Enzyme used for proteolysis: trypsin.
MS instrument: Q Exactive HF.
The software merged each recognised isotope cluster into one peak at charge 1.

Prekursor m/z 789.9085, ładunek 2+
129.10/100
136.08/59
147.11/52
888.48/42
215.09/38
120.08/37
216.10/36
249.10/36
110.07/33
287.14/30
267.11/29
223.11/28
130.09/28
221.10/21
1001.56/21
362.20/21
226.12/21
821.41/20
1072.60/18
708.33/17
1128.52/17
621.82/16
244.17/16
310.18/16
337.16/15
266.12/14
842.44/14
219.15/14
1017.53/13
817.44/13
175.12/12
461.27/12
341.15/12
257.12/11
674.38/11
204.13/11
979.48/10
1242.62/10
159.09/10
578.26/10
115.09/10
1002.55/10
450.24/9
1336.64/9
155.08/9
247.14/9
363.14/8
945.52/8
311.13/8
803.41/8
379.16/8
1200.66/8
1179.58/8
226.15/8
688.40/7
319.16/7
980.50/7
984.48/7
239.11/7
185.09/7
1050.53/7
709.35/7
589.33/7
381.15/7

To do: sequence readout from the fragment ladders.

The precursor appears at m/z 789.9085 with charge 2+; its neutral mass is 1577.802 Da.

Starting from water plus a proton (19.018), the y series reads from the C-terminus:
y1 147.11: +128.09 = K
y3 362.20: +215.09 = possibly N + T, or Q + S (order not shown)
y4 461.27: +99.07 = V
y5 589.33: +128.06 = Q
y6 688.40: +99.07 = V
y7 817.44: +129.04 = E
y8 888.48: +71.04 = A
y9 1001.56: +113.08 = L/I
y10 1072.60: +71.04 = A
y11 1200.66: +128.06 = Q
Intact peptide (MH+) less the final y ion: 378.15 = residues left unassigned

b series read N-terminus first; origin at a proton (1.007):
b ion 379.16: +378.15 = residues left unassigned
b ion 578.26: +199.10 = possibly A + Q (order not shown)

That gives [gap 378.15]QALAEVQV[gap 215.09]K; these steps do not settle the rest. Each L may be isoleucine.

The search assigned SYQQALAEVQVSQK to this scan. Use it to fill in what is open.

SYQ accounts for the 378.15 gap (calc. 378.154).
SQ accounts for the 215.09 gap (calc. 215.091).
Its calculated mass is 1577.805 Da, and the precursor gives 1577.802.

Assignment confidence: 0.98
Fragment matches:
mz,ion
147.11,y1
362.20,y3
461.27,y4
589.33,y5
688.40,y6
817.44,y7
888.48,y8
1001.56,y9
1072.60,y10
1200.66,y11
379.16,b3
578.26,b5
129.10,y1-H2O
130.09,y1-NH3
223.11,a2
136.08,imm Y